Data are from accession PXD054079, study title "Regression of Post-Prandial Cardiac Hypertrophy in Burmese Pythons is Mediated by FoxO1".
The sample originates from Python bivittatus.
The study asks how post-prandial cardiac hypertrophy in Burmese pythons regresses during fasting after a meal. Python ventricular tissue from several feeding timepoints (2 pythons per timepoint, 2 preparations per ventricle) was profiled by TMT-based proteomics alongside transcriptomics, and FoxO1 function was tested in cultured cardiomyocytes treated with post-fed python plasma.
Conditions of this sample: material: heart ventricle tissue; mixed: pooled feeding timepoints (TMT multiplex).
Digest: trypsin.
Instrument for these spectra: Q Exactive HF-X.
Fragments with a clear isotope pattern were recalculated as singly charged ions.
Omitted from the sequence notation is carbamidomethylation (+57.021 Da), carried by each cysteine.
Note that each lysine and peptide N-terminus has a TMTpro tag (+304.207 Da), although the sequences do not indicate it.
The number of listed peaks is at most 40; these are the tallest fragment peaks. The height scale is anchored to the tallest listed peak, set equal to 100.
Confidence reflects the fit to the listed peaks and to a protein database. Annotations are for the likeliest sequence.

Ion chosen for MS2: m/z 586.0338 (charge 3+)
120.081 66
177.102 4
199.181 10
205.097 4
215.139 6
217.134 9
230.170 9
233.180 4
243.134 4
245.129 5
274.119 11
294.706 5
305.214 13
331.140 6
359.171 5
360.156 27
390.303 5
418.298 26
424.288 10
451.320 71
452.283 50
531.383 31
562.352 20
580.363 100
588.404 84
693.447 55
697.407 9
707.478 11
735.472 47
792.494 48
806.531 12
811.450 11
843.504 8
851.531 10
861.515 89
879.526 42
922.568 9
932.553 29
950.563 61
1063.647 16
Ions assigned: 120.081: imm. F, 177.102: internal GF-CO, 205.097: internal GF, 215.139: internal LE-CO, 243.134: internal LE, 305.214: cleaved tag, 390.303: a1, 418.298: b1, 451.320: y1, 531.383: b2, 562.352: y2-H2O, 580.363: y2, 588.404: b3, 693.447: y3, 707.478: a4, 735.472: b4, 792.494: b5, 806.531: y4, 851.531: a6, 861.515: b6-H2O, 879.526: b6, 922.568: a7, 932.553: b7-H2O, 950.563: b7, 1063.647: b8
Possible identities:
1. LLGFGSALLEK [99%]
Modifications: only the fixed ones | Monoisotopic mass: 1755.0792 Da | Precursor mass error: +0.2 ppm | Order not shown by the fragments: none